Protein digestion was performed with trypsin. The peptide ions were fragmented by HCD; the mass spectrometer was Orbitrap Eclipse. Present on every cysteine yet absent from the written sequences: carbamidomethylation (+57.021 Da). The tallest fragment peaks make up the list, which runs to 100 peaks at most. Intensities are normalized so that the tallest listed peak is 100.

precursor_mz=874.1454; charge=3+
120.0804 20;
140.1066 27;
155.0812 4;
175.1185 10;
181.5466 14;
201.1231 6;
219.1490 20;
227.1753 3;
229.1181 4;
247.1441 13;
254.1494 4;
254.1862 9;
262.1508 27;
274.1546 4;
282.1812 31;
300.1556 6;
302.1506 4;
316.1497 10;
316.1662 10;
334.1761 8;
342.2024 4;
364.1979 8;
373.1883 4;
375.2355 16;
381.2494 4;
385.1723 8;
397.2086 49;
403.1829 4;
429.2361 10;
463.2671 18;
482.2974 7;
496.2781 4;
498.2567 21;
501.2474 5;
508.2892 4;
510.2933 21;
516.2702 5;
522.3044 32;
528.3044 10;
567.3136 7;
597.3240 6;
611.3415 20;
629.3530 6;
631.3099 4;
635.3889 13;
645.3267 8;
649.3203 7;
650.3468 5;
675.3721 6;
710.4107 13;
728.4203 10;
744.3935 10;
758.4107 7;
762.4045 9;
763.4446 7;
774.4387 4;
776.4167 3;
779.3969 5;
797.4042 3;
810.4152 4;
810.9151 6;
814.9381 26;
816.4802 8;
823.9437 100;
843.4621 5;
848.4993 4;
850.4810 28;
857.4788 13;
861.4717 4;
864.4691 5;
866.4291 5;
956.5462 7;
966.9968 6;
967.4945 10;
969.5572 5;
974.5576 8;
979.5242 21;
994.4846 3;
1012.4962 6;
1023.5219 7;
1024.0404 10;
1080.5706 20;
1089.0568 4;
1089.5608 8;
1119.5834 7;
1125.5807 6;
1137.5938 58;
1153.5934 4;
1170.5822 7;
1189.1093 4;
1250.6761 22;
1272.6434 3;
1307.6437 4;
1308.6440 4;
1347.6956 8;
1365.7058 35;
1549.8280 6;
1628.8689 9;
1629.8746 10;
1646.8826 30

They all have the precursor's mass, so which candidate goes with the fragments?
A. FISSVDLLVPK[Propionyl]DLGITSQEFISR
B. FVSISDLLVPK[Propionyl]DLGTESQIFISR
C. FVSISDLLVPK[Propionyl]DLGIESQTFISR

B fits best. Matched b and y ions by option: 17 for A, 20 for B and 17 for C.

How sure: good, 90%
Peak annotations:
y1: 175.12
y2: 262.15
y3: 375.24
y4: 522.30
y5: 635.39
y6: 763.44
y7: 850.48
y8: 979.52
y9: 1080.57
y10: 1137.59
y11: 1250.68
y12: 1365.71
y13: 1549.83
y14: 1646.88
y14^2: 823.94
b2: 247.14
b3: 334.18
b6: 649.32
b7: 762.40
b9: 974.56
y10-18: 1119.58
y12-18: 1347.70
y14-18: 1628.87
y14-18^2: 814.94
y15-18^2: 864.47
b3-18: 316.17
b6-18: 631.31
b7-18: 744.39
b8-18: 857.48
b9-18: 956.55
a2: 219.15
internal SI: 201.12
internal LL: 227.18
internal DL: 229.12
internal PK[Propionyl]-28: 254.19
internal PK[Propionyl]: 282.18
internal K[Propionyl]D: 300.16
internal ISD: 316.15
internal DLL: 342.20
internal VPK[Propionyl]: 381.25
internal PK[Propionyl]D: 397.21
internal SISD: 403.18
internal ISDL: 429.24
internal VPK[Propionyl]D: 496.28
internal PK[Propionyl]DL: 510.29
internal PK[Propionyl]DLG: 567.31
Imm-F: 120.08
y14-18 13C: 1629.87